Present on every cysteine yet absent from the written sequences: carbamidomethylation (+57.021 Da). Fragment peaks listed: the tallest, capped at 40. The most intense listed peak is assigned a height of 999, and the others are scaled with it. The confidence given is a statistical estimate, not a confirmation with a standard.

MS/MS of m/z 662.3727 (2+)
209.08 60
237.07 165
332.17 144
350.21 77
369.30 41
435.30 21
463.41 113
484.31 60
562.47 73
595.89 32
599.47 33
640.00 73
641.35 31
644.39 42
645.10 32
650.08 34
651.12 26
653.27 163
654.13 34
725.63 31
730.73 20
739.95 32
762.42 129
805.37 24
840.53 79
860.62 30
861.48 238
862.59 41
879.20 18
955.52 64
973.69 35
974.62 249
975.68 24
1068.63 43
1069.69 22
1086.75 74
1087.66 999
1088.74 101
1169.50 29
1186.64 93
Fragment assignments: y3+ +LTK[+8.0142] = 369.30 | y4+ +D = 484.31 | y5+ +D = 599.47 | y6+ +Y = 762.42 | y7+ +V = 861.48 | y8+ +I = 974.62 | y9+ +L = 1087.66 | y10+ +V = 1186.64 | b2+ +HV = 237.07 | b3+ +L = 350.21 | b4+ +I = 463.41 | b5+ +V = 562.47 | b6+ +Y = 725.63 | b7+ +D = 840.53 | b8+ +D = 955.52 | b9+ +L = 1068.63 | b3-H2O+ = 332.17 | a2+ = 209.08 | a4+ = 435.30 | precursor-H2O++ = 653.27 | y7+ isotope = 862.59 | y8+ isotope = 975.68 | y9+ isotope = 1088.74
Assignment: HVLIVYDDLTK[+8.0142]
ID confidence: 0.99
Modified residues: a heavy SILAC label on K11
Backbone bonds with an ion: 9 of 10
Protein match: ATP synthase subunit alpha (atpA, A6QIU9)
Neutral mass: 1322.731 Da
Stretches of unproven order: T10-K11

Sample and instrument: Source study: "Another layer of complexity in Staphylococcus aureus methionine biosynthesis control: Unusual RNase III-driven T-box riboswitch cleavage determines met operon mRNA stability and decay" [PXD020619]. Sample from Staphylococcus aureus subsp. aureus str. Newman. enzyme=trypsin. The fragmentation method was CID. Fragments were measured at unit resolution, so match them within 0.5 m/z.